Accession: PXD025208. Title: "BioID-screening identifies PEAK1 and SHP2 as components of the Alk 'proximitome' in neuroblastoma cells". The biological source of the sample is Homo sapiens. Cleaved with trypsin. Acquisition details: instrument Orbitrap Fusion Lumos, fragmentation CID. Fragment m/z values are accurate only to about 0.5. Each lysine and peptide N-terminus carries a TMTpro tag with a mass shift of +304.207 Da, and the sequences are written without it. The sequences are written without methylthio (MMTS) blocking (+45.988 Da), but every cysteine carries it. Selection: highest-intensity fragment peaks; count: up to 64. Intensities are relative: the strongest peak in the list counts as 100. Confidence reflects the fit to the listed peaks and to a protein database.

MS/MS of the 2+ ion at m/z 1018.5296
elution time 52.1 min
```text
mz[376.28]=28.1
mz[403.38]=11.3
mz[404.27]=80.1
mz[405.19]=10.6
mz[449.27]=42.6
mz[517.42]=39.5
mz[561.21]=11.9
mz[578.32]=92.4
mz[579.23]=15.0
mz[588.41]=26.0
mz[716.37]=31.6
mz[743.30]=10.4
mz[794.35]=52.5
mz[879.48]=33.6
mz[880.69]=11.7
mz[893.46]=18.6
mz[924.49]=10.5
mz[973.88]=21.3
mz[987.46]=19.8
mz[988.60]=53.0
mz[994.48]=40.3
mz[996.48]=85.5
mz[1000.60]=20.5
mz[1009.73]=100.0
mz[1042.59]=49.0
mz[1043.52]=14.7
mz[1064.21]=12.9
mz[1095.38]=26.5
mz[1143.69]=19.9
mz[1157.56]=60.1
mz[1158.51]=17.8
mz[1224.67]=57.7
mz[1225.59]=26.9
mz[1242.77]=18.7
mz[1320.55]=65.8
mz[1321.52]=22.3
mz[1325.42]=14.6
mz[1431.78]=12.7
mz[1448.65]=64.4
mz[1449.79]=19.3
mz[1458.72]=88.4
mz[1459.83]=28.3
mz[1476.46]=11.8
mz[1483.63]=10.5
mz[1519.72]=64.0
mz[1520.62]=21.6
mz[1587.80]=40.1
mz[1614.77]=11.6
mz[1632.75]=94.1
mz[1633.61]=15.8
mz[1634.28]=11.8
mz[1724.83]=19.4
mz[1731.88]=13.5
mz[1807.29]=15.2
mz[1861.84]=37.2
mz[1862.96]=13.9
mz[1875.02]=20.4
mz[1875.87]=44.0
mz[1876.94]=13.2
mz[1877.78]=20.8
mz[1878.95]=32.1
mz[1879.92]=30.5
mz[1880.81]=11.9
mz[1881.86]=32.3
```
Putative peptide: VLAQYYTVTDEHHR, probability 99%
Molecular formula: C85[13C]7H139N23[15N]2O27; Theoretical neutral mass: 2035.0448 Da; Matched intensity: 72%; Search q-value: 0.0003; Species: Homo sapiens; Measured neutral mass: 2035.045 Da; Stretches of unproven order: T9-D10
Interpreted peaks: precursor-H2O++ 1009.73 | y13 1632.75 | y4 578.32 | b10 1458.72 | b1 404.27 | y10 1320.55 | y11 1448.65 | y12 1519.72 | y9 1157.56 | b8-H2O 1224.67 | y6 794.35 | b6 1042.59 | y3 449.27 | y8 994.48 | b11 1587.80 | b2 517.42 | b13 1861.84 | b5 879.48 | b4 716.37 | b10 isotope 1459.83 | a1 376.28 | b8-H2O isotope 1225.59 | b3 588.41 | y10 isotope 1321.52 | y12 isotope 1520.62 | b7 1143.69 | b12 1724.83 | y11 isotope 1449.79 | b8 1242.77 | y7 893.46 | y9 isotope 1158.51 | y13 isotope 1633.61 | y4 isotope 579.23 | b6 isotope 1043.52 | b13 isotope 1862.96 | y4-NH3 561.21 | y13-H2O 1614.77 | b1 isotope 405.19